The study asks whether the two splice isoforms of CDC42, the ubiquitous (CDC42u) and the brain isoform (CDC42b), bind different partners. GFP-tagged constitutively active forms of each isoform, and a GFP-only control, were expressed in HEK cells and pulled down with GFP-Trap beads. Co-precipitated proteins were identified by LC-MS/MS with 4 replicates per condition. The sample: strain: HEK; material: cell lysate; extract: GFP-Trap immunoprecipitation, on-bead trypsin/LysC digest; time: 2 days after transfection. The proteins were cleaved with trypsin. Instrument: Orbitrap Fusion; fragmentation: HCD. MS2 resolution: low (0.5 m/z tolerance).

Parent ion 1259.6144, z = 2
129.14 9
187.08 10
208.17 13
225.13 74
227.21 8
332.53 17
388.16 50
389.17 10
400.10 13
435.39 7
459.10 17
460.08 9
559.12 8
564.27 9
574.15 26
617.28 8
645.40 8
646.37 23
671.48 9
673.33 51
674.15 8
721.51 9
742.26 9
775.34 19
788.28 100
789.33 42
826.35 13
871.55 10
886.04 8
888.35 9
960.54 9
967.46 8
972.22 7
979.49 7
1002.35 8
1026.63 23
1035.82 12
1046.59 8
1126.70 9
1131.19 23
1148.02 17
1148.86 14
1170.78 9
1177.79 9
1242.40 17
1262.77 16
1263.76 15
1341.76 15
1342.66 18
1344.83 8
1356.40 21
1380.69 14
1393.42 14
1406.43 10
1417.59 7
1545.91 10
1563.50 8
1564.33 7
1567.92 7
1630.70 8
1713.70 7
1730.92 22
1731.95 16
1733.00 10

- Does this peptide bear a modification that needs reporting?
  None.

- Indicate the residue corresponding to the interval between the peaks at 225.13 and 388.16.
  The two peaks differ by 163.03; this matches tyrosine (Y), residue mass 163.06.

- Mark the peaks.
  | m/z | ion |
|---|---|
| 646.37 | y6 |
| 775.34 | y7 +E |
| 1262.77 | y11 |
| 1730.92 | y15 |
| 225.13 | b2 +SH |
| 388.16 | b3 +Y |
| 459.10 | b4 +A |
| 574.15 | b5 +D |
| 673.33 | b6 +V |
| 788.28 | b7 +D |
| 1630.70 | b14 |
| 129.14 | y1-H2O |
| 871.55 | y8-NH3 |
| 645.40 | a6 |
| 389.17 | b3 M+1 |
| 674.15 | b6 M+1 |
| 789.33 | b7 M+1 |
| 1263.76 | y11 M+1 |
| 1731.95 | y15 M+1 |

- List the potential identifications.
  - SHYADVDPENQNFLLESNLGKK (0.99)

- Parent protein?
  Sodium-coupled neutral amino acid symporter 2 (SLC38A2, Q96QD8), residues 39 to 60.